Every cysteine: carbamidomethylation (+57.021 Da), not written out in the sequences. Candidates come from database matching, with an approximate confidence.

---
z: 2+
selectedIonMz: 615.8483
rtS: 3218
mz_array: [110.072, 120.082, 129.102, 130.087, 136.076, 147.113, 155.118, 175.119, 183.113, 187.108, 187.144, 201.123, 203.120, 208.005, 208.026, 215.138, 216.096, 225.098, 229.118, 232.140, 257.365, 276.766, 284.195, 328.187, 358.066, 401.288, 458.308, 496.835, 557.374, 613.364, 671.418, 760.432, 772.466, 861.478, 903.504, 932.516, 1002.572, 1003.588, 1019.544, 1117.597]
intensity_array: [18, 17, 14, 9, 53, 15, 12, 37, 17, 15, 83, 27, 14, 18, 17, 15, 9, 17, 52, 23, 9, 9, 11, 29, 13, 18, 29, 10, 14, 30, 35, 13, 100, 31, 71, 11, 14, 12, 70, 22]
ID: LDVMTNVLLGR
Assignment confidence: very high
Modified residues: none
Calculated monoisotopic mass: 1229.6802 Da
Error: +1.5 ppm
Matched intensity: 46%
Bonds covered: 9 of 10
Measured neutral mass: 1229.682 Da
Peaks accounted for: 175.119 = y1, 232.140 = y2, 458.308 = y4, 557.374 = y5, 671.418 = y6, 772.466 = y7, 903.504 = y8, 1002.572 = y9, 1117.597 = y10, 229.118 = b2, 328.187 = b3, 201.123 = a2, 216.096 = internal TN, 284.195 = internal LLG

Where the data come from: Digestion was done with trypsin. Fragment spectra were generated by HCD and measured on Q Exactive.